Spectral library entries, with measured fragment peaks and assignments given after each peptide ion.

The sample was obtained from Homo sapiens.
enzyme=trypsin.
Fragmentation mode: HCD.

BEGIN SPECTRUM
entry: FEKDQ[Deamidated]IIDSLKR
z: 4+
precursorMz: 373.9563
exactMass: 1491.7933
120.081 <10000> "F immonium"
129.102 <1738>
131.049 <172>
133.086 <2058>
147.101 <306>
173.128 <369> "SL-CO internal"
175.119 <1036> "y1"
177.112 <225>
186.091 <163>
191.128 <257>
192.131 <328>
199.180 <493> "II-CO internal"
201.123 <295> "SL internal"
215.139 <169>
217.082 <223> "DQ[Deamidated]-CO internal"
222.123 <163>
227.175 <170> "II internal"
229.118 <488> "ID internal"
240.134 <659>
245.076 <652> "DQ[Deamidated] internal"
249.123 <516> "a2"
252.168 <1619> "y4++"
277.118 <268> "b2"
285.009 <255>
285.148 <208>
286.010 <333>
287.006 <573>
288.006 <410>
300.677 <186> "y5-H2O++"
303.214 <955> "y2"
309.682 <917> "y5++"
355.069 <236>
355.161 <363>
356.070 <1599>
356.236 <991>
357.067 <1355>
357.219 <265> "y6-H2O++"
358.160 <302> "DQ[Deamidated]I internal"
359.064 <502>
366.224 <1714> "y6++"
367.689 <183>
392.957 <154>
400.559 <155>
400.895 <228>
406.235 <311> "y10+++"
416.298 <523> "y3"
422.766 <335> "y7++"
437.243 <297>
443.246 <2083>
449.249 <252> "y11+++"
478.282 <318> "y8-H2O++"
484.203 <340>
503.330 <1637> "y4"
520.241 <158> "b4"
544.801 <763> "y9++"
569.292 <258>
579.279 <157>
597.288 <545>
600.346 <324> "y5-H2O"
615.297 <198>
618.356 <3162> "y5"
649.282 <392> "b5"
731.439 <1031> "y6"
762.367 <162> "b6"
END SPECTRUM
Reliability: 99%

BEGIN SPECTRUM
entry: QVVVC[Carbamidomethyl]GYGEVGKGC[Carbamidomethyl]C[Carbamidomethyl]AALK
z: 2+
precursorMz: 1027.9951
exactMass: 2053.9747
124.144 <818>
129.102 <1597> "y1-H2O"
147.113 <1920> "y1"
155.118 <1163>
162.150 <814>
171.149 <1181> "VV-CO internal"
182.129 <3633>
183.113 <5293>
186.123 <703> "GK internal"
199.144 <1279> "VV internal"
200.139 <8174> "a2"
209.618 <748>
210.124 <3804> "b2-H2O"
211.108 <1221> "b2-NH3"
218.059 <765> "C[Carbamidomethyl]G internal"
226.119 <2039>
228.134 <10000> "b2"
243.079 <733>
260.106 <997> "VC[Carbamidomethyl] internal"
260.197 <2185> "y2"
282.181 <1969>
309.192 <5962> "b3-H2O"
310.177 <4038> "b3-NH3"
310.873 <1019>
327.202 <8115> "b3"
331.234 <1121> "y3"
335.189 <852>
342.144 <816>
353.126 <1021>
358.120 <771>
358.171 <3362>
381.122 <1415> "C[Carbamidomethyl]GY internal"
388.163 <1119>
408.260 <1337> "b4-H2O"
409.244 <2145> "b4-NH3"
477.838 <755>
562.300 <1038> "y5"
567.186 <810>
682.569 <711>
705.281 <1401>
768.560 <1115>
779.353 <3481> "y7"
790.942 <767>
804.352 <737>
858.353 <805>
862.961 <719>
864.890 <1288> "y16++"
882.968 <721>
884.437 <795>
941.796 <821>
964.473 <4211> "y9"
965.464 <1147>
983.401 <1084>
992.609 <770>
1017.485 <775>
1063.530 <1315> "y10"
1102.360 <817>
1249.597 <1606> "y12"
1469.679 <2362> "y14"
1526.567 <934>
1629.708 <1854> "y15"
1692.302 <770>
1802.788 <1195>
1806.699 <734>
END SPECTRUM
Reliability: 99%

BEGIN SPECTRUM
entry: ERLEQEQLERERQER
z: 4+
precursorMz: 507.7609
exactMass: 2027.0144
129.066 <1201>
129.102 <3200>
147.113 <960>
175.119 <7039> "y1"
240.098 <1277> "EQ-H2O internal"
241.083 <1459>
251.114 <2166>
258.108 <1110> "EQ internal"
268.141 <2118> "b2-H2O"
269.125 <2923> "b2-NH3"
286.151 <3308> "b2"
291.827 <5663> "y6+++"
294.664 <2721> "y4++"
381.225 <2716> "b3-H2O"
399.236 <2122> "b3"
403.543 <947>
409.218 <1929>
409.548 <2608>
415.221 <5813> "y9+++"
428.723 <1957> "y6-NH3++"
432.220 <1728> "y3"
458.234 <1012> "y10+++"
471.244 <2088>
471.495 <1429>
475.500 <6241> "y14++++"
475.751 <6584> "y14++++ iso1"
484.239 <1450>
493.244 <4939> "y7-NH3++"
494.919 <937>
495.248 <1868>
499.002 <1928>
499.253 <2096> "QEQL internal"
500.283 <1305> "a4"
500.922 <3454> "y11+++"
503.258 <5160> "precursor-H2O++++"
503.507 <10000> "precursor-NH3++++"
503.757 <7166> "precursor-NH3++++ iso1"
510.265 <1600> "b4-H2O"
527.293 <1559> "RLEQ internal"
528.278 <7373> "b4"
532.941 <1053> "b12+++"
537.933 <1521>
543.936 <1948> "y12+++"
545.304 <1802>
549.786 <4995> "y8-NH3++"
558.298 <1027> "y8++"
581.631 <5898> "y13+++"
583.802 <1306>
592.311 <1297>
596.295 <967>
601.319 <951>
605.304 <3684>
609.645 <1017>
613.815 <3738> "y9-NH3++"
613.984 <962>
618.643 <1070> "b14+++"
618.977 <1418> "b14+++ iso1"
624.645 <2001>
624.980 <2538>
656.337 <4603> "b5"
660.819 <1311>
678.336 <1728> "y10-NH3++"
757.387 <1007> "a6"
785.381 <3769> "b6"
END SPECTRUM
Reliability: 99%